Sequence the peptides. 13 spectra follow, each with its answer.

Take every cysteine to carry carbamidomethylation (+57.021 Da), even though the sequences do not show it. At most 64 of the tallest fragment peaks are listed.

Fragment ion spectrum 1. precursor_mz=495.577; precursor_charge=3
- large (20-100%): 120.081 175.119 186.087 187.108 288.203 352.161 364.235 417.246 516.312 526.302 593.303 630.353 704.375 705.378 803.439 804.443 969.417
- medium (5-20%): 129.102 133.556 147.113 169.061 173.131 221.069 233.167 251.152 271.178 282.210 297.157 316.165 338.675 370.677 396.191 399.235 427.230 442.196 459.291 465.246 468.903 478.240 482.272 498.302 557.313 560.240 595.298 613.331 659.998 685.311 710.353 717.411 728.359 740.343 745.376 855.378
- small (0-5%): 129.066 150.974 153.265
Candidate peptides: {"DVHLQM[Oxidation]DNVEIR": "firm, 99%"}
Share of listed intensity explained: 56%
Annotated peaks: 175.12 is y1; 288.20 is y2; 417.25 is y3; 516.31 is y4; 630.35 is y5; 745.38 is y6; 352.16 is b3; 465.25 is b4; 593.30 is b5; 297.16 is b5++; 740.34 is b6; 370.68 is b6++; 855.38 is b7; 969.42 is b8; 271.18 is y2-NH3; 399.24 is y3-H2O; 498.30 is y4-H2O; 613.33 is y5-NH3; 728.36 is y6-NH3; 187.11 is a2; 251.15 is internal-HL

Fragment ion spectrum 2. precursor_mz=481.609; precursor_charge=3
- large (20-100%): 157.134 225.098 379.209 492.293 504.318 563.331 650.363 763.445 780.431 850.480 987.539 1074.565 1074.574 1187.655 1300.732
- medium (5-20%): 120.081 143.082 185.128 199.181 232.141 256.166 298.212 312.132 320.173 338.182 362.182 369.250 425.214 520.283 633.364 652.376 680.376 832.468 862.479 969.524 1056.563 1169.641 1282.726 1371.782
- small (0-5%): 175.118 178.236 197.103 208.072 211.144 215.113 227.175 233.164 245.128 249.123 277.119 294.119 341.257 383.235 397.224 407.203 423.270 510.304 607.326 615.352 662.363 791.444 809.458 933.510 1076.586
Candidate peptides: {"AAILSHSISALFGR": "firm, 99%"}
Share of listed intensity explained: 81%
Annotated peaks: 175.12 is y1; 232.14 is y2; 379.21 is y3; 492.29 is y4; 563.33 is y5; 650.36 is y6; 763.45 is y7; 850.48 is y8; 987.54 is y9; 1074.57 is y10; 1187.66 is y11; 1300.73 is y12; 1371.78 is y13; 143.08 is b2; 256.17 is b3; 369.25 is b4; 680.38 is b7; 215.11 is y2-NH3; 362.18 is y3-NH3; 832.47 is y8-H2O; 969.52 is y9-H2O; 1056.56 is y10-H2O; 1169.64 is y11-H2O; 1282.73 is y12-H2O; 662.36 is b7-H2O; 862.48 is b9-H2O; 933.51 is b10-H2O; 341.26 is a4; 652.38 is a7; 157.13 is internal-AI-CO; 185.13 is internal-AI; 197.10 is internal-SH-CO; 199.18 is internal-IL-CO; 225.10 is internal-SH; 227.18 is internal-IL; 294.12 is internal-SHS-H2O; 298.21 is internal-AIL; 312.13 is internal-SHS; 320.17 is internal-LSH-H2O; 338.18 is internal-LSH; 425.21 is internal-LSHS; 120.08 is imm(F)

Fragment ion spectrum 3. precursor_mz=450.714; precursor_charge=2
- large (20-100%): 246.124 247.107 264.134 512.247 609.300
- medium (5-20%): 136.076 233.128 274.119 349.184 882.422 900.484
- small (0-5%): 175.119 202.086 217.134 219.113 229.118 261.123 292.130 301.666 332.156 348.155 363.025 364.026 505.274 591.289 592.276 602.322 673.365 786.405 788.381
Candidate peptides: {"QYPYSSR": "firm, 98%"}
Share of listed intensity explained: 67%
Annotated peaks: 175.12 is y1; 349.18 is y3; 512.25 is y4; 609.30 is y5; 292.13 is b2; 332.16 is y3-NH3; 591.29 is y5-H2O; 592.28 is y5-NH3; 274.12 is b2-H2O; 264.13 is a2; 233.13 is internal-YP-CO; 261.12 is internal-YP; 348.16 is internal-PYS; 136.08 is imm(Y)

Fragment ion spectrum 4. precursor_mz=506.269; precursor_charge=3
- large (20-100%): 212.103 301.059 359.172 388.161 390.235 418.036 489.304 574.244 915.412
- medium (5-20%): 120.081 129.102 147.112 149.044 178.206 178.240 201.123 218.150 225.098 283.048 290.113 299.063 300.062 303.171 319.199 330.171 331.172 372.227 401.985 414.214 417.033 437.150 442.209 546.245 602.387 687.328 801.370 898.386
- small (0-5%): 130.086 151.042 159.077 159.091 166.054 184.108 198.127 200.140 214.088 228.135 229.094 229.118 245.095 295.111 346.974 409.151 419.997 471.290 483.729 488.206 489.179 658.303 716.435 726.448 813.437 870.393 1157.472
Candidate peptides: {"SHYWLNNIVATAK": "firm, 99%"}
Share of listed intensity explained: 43%
Annotated peaks: 147.11 is y1; 218.15 is y2; 319.20 is y3; 390.24 is y4; 489.30 is y5; 602.39 is y6; 716.44 is y7; 225.10 is b2; 388.16 is b3; 574.24 is b4; 687.33 is b5; 801.37 is b6; 915.41 is b7; 129.10 is y1-H2O; 130.09 is y1-NH3; 200.14 is y2-H2O; 201.12 is y2-NH3; 372.23 is y4-H2O; 471.29 is y5-H2O; 813.44 is y8-NH3; 898.39 is b7-NH3; 546.25 is a4; 414.21 is internal-WLN; 159.09 is imm(W)

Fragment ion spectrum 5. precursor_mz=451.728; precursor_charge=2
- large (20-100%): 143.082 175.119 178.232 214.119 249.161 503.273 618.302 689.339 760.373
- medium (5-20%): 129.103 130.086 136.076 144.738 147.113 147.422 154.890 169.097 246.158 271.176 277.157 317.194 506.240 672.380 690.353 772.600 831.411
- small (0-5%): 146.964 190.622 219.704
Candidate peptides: {"AAAADWAAR": "firm, 99%"}
Share of listed intensity explained: 70%
Annotated peaks: 175.12 is y1; 246.16 is y2; 317.19 is y3; 503.27 is y4; 618.30 is y5; 689.34 is y6; 760.37 is y7; 831.41 is y8; 143.08 is b2; 214.12 is b3

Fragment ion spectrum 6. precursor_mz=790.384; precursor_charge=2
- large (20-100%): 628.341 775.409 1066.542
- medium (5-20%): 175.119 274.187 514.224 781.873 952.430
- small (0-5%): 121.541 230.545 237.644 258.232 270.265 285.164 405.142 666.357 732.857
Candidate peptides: {"VGQNDPGHFPQEVR": "good, 90%"}
Share of listed intensity explained: 86%
Annotated peaks: 175.12 is y1; 274.19 is y2; 628.34 is y5; 775.41 is y6; 1066.54 is y9; 514.22 is b5; 952.43 is b9; 781.87 is parent-NH3++

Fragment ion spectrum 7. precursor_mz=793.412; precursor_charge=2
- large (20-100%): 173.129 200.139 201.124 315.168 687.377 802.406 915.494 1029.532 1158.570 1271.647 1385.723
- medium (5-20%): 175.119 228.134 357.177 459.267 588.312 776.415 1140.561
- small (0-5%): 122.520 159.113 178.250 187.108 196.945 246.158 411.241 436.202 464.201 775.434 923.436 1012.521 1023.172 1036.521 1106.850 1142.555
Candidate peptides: {"TVNIENIDVENVAR": "firm, 99%"}
Share of listed intensity explained: 89%
Annotated peaks: 175.12 is y1; 246.16 is y2; 459.27 is y4; 588.31 is y5; 687.38 is y6; 802.41 is y7; 915.49 is y8; 1029.53 is y9; 1158.57 is y10; 1271.65 is y11; 1385.72 is y12; 201.12 is b2; 315.17 is b3; 1012.52 is y9-NH3; 1140.56 is y10-H2O; 173.13 is a2; 200.14 is internal-NI-CO; 228.13 is internal-NI; 357.18 is internal-NIE

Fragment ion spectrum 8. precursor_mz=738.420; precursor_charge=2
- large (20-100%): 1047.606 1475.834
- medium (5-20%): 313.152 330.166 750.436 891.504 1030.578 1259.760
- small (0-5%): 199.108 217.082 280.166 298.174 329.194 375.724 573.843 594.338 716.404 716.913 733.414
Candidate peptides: {"TDLVPTVPAPRPGR": "good, 90%"}
Share of listed intensity explained: 93%
Annotated peaks: 329.19 is y3; 750.44 is y7; 375.72 is y7++; 1047.61 is y10; 573.84 is y11++; 1259.76 is y12; 217.08 is b2; 330.17 is b3; 733.41 is y7-NH3; 1030.58 is y10-NH3; 1475.83 is parent; 199.11 is internal-PT; 280.17 is internal-VPT-H2O; 298.17 is internal-VPT

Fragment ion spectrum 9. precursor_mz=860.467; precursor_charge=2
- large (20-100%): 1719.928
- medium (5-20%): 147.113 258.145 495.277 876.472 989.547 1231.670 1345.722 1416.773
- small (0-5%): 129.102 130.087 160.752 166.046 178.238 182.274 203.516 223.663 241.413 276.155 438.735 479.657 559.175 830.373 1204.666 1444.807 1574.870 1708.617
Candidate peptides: {"RIASGVYELLENVEK": "good, 90%"}
Share of listed intensity explained: 81%
Annotated peaks: 147.11 is y1; 276.16 is y2; 876.47 is b8; 438.74 is b8++; 989.55 is b9; 495.28 is b9++; 1231.67 is b11; 1345.72 is b12; 1444.81 is b13; 129.10 is y1-H2O; 130.09 is y1-NH3; 258.15 is y2-H2O; 1719.93 is parent

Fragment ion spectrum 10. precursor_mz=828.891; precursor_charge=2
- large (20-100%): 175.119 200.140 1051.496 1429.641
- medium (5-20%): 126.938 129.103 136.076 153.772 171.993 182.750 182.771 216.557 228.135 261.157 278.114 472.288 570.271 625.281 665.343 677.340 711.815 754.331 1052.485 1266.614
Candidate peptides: {"NIYNTPSLEAEYDK": "good, 90%"}
Share of listed intensity explained: 62%
Annotated peaks: 625.28 is y5; 754.33 is y6; 1051.50 is y9; 1429.64 is y12; 228.14 is b2; 129.10 is y1-H2O; 200.14 is a2; 278.11 is internal-YN; 136.08 is imm(Y)

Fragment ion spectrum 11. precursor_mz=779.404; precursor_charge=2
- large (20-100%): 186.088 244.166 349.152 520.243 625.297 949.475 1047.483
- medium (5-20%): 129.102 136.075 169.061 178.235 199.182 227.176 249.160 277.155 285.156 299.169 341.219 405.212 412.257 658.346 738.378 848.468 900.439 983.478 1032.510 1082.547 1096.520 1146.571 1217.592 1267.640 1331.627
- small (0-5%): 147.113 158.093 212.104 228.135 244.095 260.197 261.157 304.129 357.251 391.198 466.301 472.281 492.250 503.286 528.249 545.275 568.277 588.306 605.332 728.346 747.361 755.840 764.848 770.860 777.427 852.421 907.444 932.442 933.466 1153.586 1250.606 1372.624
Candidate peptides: {"LLNAVM[Oxidation]NQGEDLPK": "firm, 99%"}
Share of listed intensity explained: 37%
Annotated peaks: 147.11 is y1; 244.17 is y2; 357.25 is y3; 472.28 is y4; 658.35 is y6; 900.44 is y8; 1047.48 is y9; 1217.59 is y11; 1331.63 is y12; 227.18 is b2; 341.22 is b3; 412.26 is b4; 129.10 is y1-H2O; 983.48 is y9-CH4SO; 1082.55 is y10-CH4SO; 1153.59 is y11-CH4SO; 1267.64 is y12-CH4SO; 199.18 is a2; 285.16 is internal-NAV

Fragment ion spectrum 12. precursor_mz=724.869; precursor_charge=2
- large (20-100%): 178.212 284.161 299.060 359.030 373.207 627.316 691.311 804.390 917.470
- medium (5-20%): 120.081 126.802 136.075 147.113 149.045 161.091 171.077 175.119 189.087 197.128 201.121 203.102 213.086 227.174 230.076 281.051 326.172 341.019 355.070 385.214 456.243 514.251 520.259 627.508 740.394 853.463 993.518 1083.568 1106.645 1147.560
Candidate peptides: {"STLTELLGNM[Oxidation]PEK": "firm, 99%"}
Share of listed intensity explained: 50%
Annotated peaks: 147.11 is y1; 373.21 is y3; 691.31 is y6; 804.39 is y7; 917.47 is y8; 1147.56 is y10; 189.09 is b2; 456.24 is y4-CH4SO; 740.39 is y7-CH4SO; 1083.57 is y10-CH4SO; 171.08 is b2-H2O; 284.16 is b3-H2O; 385.21 is b4-H2O; 514.25 is b5-H2O; 161.09 is a2; 227.17 is internal-LL

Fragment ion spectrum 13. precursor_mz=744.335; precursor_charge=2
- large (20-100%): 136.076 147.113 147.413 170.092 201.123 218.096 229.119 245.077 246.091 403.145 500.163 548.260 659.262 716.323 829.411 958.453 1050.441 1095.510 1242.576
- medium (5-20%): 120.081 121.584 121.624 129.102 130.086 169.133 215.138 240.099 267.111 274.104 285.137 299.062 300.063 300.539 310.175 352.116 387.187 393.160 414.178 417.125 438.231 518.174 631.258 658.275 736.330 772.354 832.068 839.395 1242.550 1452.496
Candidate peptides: {"NMFHEIYDQYK": "firm, 99%"}
Share of listed intensity explained: 60%
Annotated peaks: 147.11 is y1; 310.18 is y2; 438.23 is y3; 716.32 is y5; 829.41 is y6; 958.45 is y7; 1095.51 is y8; 548.26 is y8++; 1242.58 is y9; 246.09 is b2; 393.16 is b3; 659.26 is b5; 772.35 is b6; 1050.44 is b8; 129.10 is y1-H2O; 130.09 is y1-NH3; 218.10 is a2; 267.11 is internal-HE; 285.14 is internal-FH; 414.18 is internal-FHE; 120.08 is imm(F); 136.08 is imm(Y)

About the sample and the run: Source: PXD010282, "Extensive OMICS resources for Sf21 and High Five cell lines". Species listed for the study: Spodoptera frugiperda and Trichoplusia ni. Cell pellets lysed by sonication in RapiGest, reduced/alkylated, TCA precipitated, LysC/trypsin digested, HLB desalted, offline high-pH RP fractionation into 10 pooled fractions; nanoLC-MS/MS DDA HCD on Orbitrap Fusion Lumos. Proteolysis: trypsin. Where isotope peaks gave a fragment's charge, it was converted to its singly charged m/z.